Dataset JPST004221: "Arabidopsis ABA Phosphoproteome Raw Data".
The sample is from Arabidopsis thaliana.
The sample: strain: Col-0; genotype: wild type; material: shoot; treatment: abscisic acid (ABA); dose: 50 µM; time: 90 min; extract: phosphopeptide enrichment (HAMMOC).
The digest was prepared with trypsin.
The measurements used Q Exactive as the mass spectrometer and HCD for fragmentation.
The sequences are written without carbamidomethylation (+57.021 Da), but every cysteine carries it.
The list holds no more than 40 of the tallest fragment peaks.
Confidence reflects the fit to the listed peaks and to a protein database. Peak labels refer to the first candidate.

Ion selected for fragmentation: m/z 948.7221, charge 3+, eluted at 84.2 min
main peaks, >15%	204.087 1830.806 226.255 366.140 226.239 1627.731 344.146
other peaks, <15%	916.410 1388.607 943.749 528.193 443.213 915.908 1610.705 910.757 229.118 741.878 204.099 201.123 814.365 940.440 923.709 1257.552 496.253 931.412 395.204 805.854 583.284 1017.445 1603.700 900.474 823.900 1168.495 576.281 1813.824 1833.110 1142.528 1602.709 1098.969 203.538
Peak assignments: 204.087 is HexNAc oxonium, 1830.806 is Y1, 366.140 is HexHexNAc oxonium, 1627.731 is Y0, 344.146 is b3, 916.410 is Y1^2 iso1, 528.193 is Hex2HexNAc oxonium, 443.213 is b4, 915.908 is Y1^2, 229.118 is b2, 201.123 is a2, 814.365 is Y0^2, 496.253 is y4, 931.412 is b8, 395.204 is y3, 583.284 is y5, 1017.445 is Y2^2, 1168.495 is y10-17
Best hit: DIDVMDELN(HexNAc2Hex5)STGYR
Posterior probability: 90%
Other candidates: -
Modified residues: an N-glycan of composition HexNAc2Hex5 on N9
Monoisotopic mass: 2843.1424 Da
Mass error: +0.7 ppm
Bond coverage: 7 of 13
Order taken from the database: D1-I2, M5-L8, G12-R14